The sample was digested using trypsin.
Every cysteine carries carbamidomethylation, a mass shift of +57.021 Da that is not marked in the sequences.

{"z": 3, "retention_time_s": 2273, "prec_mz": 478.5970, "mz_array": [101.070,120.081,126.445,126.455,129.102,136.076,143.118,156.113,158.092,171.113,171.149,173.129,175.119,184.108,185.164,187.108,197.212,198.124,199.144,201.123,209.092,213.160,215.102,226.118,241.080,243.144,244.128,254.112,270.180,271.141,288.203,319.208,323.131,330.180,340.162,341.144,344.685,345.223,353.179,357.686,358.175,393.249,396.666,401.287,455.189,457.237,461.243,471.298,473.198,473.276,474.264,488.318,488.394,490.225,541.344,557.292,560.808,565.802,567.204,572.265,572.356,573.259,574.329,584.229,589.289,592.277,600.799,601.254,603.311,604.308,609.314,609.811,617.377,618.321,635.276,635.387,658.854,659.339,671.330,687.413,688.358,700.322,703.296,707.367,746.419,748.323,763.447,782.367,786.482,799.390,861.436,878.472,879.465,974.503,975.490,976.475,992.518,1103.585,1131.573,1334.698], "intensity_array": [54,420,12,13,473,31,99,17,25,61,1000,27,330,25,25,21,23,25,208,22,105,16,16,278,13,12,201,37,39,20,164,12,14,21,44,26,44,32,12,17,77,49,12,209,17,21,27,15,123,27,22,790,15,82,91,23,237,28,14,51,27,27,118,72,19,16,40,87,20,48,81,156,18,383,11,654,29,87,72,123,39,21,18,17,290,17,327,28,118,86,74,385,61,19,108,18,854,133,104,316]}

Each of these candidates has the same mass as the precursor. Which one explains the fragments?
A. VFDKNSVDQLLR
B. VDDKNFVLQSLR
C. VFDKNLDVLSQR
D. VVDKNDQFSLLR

Choice D, VVDKNDQFSLLR.

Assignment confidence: 99%
Ions assigned: 101.070: Q immonium, 120.081: F immonium, 158.092: y1-NH3, 171.149: a2, 173.129: SL-CO internal, 175.119: y1, 187.108: VD-CO internal, 199.144: b2, 201.123: SL internal, 215.102: VD internal, 243.144: KN internal, 244.128: DK internal, 288.203: y2, 401.287: y3, 457.237: VDKN internal, 473.198: DKND internal, 488.318: y4, 560.808: y9 2+, 609.314: y10-H2O 2+, 609.811: y10-NH3 2+, 617.377: y5-H2O, 618.321: y10 2+, 635.387: y5, 658.854: y11-H2O 2+, 659.339: y11-NH3 2+, 671.330: b6, 746.419: y6-NH3, 763.447: y6, 782.367: b7-NH3, 799.390: b7, 878.472: y7, 974.503: y8-H2O, 975.490: y8-NH3, 992.518: y8, 1103.585: y9-NH3, 1334.698: y11
Another precursor seems to contribute: GIVIINTAR/2 at m/z 478.80, with 171.113: b2, 270.180: b3, 461.243: y4, 574.329: y5, 687.413: y6, 786.482: y7